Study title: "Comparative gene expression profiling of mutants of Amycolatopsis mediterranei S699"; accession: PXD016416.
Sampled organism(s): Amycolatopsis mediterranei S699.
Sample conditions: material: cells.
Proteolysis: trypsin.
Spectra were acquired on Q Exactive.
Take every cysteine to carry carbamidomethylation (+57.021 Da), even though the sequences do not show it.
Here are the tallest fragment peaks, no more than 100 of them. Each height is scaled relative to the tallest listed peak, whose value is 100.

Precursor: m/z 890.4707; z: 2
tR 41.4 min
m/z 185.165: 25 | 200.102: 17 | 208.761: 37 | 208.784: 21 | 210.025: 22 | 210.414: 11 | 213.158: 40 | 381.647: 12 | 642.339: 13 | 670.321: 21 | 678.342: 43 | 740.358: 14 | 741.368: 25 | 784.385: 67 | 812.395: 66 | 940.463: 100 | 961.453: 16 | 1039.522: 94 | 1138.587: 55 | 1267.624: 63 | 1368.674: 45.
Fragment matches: y6+ 670.321; y7+ 741.368; y8+ 812.395; y9+ 940.463; y10+ 1039.522; y11+ 1138.587; y12+ 1267.624; y13+ 1368.674; y15++ 784.385; b2+ 213.158; b6+ 642.339; y14-NH3++ 740.358; a2+ 185.165; internal AQ 200.102
Peptide: LVAQTEVVQAAHAESAR (prob. 0.99)
Molecular formula: C75H126N24O26; Monoisotopic mass: 1778.9275 Da; Error: -0.4 ppm; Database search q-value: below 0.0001; Source protein: Cell division initiation protein (RAM_09100, A0A9R0NTF3); Location: 161-177; Protein's organism: Amycolatopsis mediterranei